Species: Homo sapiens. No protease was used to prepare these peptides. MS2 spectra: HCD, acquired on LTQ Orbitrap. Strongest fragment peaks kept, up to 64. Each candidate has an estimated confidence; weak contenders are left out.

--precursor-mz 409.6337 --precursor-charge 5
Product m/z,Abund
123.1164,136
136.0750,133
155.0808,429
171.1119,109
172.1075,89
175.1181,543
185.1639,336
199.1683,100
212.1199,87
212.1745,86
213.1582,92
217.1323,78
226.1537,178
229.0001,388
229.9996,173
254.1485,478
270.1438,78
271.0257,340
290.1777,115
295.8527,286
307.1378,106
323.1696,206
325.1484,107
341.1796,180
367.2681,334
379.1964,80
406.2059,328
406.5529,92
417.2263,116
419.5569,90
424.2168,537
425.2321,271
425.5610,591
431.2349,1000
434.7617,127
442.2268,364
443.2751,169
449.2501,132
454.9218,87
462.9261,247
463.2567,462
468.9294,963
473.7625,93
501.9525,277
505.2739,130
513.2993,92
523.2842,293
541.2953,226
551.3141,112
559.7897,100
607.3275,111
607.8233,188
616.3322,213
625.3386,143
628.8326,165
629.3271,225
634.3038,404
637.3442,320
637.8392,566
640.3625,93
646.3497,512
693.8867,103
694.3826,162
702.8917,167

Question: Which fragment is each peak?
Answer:
| m/z | ion |
|---|---|
| 175.1181 | y1 |
| 443.2751 | y6++ |
| 295.8527 | y6+++ |
| 646.3497 | y10++ |
| 431.2349 | y10+++ |
| 702.8917 | y11++ |
| 468.9294 | y11+++ |
| 501.9525 | y12+++ |
| 155.0808 | b2 |
| 254.1485 | b3 |
| 341.1796 | b4 |
| 442.2268 | b5 |
| 541.2953 | b6 |
| 640.3625 | b7 |
| 434.7617 | y6-NH3++ |
| 637.3442 | y10-H2O++ |
| 637.8392 | y10-NH3++ |
| 693.8867 | y11-H2O++ |
| 694.3826 | y11-NH3++ |
| 323.1696 | b4-H2O |
| 424.2168 | b5-H2O |
| 523.2842 | b6-H2O |
| 226.1537 | a3 |
| 513.2993 | a6 |
| 171.1119 | LG internal |
| 185.1639 | VL-CO internal |
| 213.1582 | VL internal |
| 136.0750 | Imm-Y |

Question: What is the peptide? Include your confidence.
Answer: PGVSTVVLGAYDLRRRER
Certainty: confident, 99%

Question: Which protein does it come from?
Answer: Azurocidin (AZU1, P20160), residues 74 to 91.